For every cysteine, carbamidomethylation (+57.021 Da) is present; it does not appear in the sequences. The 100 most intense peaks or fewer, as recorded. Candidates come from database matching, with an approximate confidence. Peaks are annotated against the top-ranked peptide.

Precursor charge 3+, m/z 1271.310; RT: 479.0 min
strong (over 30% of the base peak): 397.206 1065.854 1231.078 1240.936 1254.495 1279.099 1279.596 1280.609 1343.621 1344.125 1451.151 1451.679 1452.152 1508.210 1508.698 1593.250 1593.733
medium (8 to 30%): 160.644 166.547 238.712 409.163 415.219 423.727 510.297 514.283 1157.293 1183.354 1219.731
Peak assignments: 397.206 = b4-H2O; 415.219 = b4; 510.297 = b5-H2O; 1279.099 = y22++; 1279.596 = y22++ isotope; 1343.621 = y23++; 1344.125 = y23++ isotope; 1451.679 = y25++; 1508.210 = y26++; 1593.250 = y28++
Best match: AIETLVGLLTDQ(+0.98)PEEVLVNVVGALGECCQERENR
Probability correct: 50%

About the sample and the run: Origin (species): Homo sapiens. The proteins underwent trypsin digestion. Ion dissociation was performed by HCD.